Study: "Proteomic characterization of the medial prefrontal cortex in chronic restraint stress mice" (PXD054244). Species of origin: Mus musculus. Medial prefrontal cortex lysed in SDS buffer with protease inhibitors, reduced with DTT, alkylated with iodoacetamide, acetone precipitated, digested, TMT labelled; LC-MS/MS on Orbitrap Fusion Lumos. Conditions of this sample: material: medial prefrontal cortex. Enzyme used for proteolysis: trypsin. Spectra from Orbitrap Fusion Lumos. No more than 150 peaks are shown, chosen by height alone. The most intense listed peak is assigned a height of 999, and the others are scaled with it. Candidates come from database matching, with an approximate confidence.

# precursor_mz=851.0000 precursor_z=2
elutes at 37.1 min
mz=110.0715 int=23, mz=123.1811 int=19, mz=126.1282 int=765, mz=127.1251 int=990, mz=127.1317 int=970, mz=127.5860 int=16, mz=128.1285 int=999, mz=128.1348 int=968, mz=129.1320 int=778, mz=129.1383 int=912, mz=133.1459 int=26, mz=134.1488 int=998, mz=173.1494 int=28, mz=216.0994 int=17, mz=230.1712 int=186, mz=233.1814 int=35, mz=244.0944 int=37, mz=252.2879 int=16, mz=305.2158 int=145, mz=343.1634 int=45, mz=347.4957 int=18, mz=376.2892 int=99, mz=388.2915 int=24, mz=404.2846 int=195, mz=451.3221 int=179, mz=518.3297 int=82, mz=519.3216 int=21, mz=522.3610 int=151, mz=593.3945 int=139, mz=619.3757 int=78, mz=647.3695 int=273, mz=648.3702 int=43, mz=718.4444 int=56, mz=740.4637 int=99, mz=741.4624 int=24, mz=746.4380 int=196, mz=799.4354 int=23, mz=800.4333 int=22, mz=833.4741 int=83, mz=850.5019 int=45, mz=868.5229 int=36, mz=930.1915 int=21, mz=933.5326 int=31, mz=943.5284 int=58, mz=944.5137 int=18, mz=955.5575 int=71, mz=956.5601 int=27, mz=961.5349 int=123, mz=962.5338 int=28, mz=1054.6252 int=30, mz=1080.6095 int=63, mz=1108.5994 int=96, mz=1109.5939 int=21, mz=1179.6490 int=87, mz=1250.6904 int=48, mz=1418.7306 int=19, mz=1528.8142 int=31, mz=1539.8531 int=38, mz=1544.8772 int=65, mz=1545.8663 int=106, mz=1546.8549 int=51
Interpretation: [TMTpro]-VNEVSQFAAK[TMTpro] (prob. 0.99)
Formula: C64[13C]14H127N15[15N]4O22
Theoretical neutral mass: 1699.9754 Da
Precursor mass error: +5.9 ppm
Backbone bonds with an ion: 9 of 9
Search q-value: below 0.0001
Ion assignments: {"126.1282": "tag reporter", "127.1251": "tag reporter", "127.1317": "tag reporter", "128.1285": "tag reporter", "128.1348": "tag reporter", "129.1320": "tag reporter", "129.1383": "tag reporter", "133.1459": "tag reporter", "134.1488": "tag reporter", "216.0994": "int(SQ)", "244.0944": "int(NE)", "305.2158": "intact tag", "343.1634": "int(NEV)", "376.2892": "a1", "404.2846": "b1", "451.3221": "y1", "518.3297": "b2", "522.3610": "y2", "593.3945": "y3", "619.3757": "a3", "647.3695": "b3", "648.3702": "b3 isotope", "718.4444": "a4", "740.4637": "y4", "741.4624": "y4 isotope", "746.4380": "b4", "833.4741": "b5", "868.5229": "y5", "933.5326": "a6", "943.5284": "b6-H2O", "944.5137": "b6-NH3", "955.5575": "y6", "956.5601": "y6 isotope", "961.5349": "b6", "962.5338": "b6 isotope", "1054.6252": "y7", "1080.6095": "a7", "1108.5994": "b7", "1109.5939": "b7 isotope", "1179.6490": "b8", "1250.6904": "b9"}